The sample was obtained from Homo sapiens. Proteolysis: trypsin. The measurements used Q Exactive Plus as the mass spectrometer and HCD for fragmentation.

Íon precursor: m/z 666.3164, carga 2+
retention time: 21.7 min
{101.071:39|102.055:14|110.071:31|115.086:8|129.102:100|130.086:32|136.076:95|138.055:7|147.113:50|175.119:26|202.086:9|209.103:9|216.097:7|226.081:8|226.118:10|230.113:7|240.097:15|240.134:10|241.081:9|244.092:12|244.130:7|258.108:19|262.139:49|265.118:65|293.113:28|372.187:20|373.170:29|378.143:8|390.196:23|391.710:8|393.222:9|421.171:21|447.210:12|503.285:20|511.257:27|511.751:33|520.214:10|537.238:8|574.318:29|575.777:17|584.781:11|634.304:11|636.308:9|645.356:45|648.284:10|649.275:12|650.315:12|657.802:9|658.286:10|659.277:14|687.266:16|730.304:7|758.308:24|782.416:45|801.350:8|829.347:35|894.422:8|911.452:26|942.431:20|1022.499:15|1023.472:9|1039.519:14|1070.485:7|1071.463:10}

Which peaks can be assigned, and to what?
[(147.113, "y1 +K"), (262.139, "y2 +D"), (390.196, "y3 +Q"), (503.285, "y4 +I"), (574.318, "y5 +A"), (645.356, "y6 +A"), (782.416, "y7 +H"), (391.710, "y7 2+"), (911.452, "y8 +E"), (1039.519, "y9 +Q"), (584.781, "y10 2+ +E"), (293.113, "b2 +YE"), (421.171, "b3 +Q"), (687.266, "b5 +EH"), (758.308, "b6 +A"), (829.347, "b7 +A"), (942.431, "b8 +I"), (1070.485, "b9 +Q"), (129.102, "y1-H2O"), (130.086, "y1-NH3"), (244.130, "y2-H2O"), (372.187, "y3-H2O"), (373.170, "y3-NH3"), (894.422, "y8-NH3"), (1022.499, "y9-NH3"), (511.257, "y9-H2O 2+"), (511.751, "y9-NH3 2+"), (575.777, "y10-H2O 2+"), (265.118, "a2"), (659.277, "a5"), (801.350, "a7"), (657.802, "p-NH3 2+"), (209.103, "int HA"), (216.097, "int QD-CO"), (230.113, "int EQ-CO"), (240.097, "int EQ-H2O"), (244.092, "int QD"), (258.108, "int EQ"), (393.222, "int HAAI"), (101.071, "imm(Q)"), (102.055, "imm(E)"), (110.071, "imm(H)"), (136.076, "imm(Y)")]

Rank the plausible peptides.
YEQEHAAIQDK
Match confidence: almost certain
Alternatives: none in contention

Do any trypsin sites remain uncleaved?
There are none.

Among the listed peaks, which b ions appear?
b2, b3, b5, b6, b7, b8 and b9.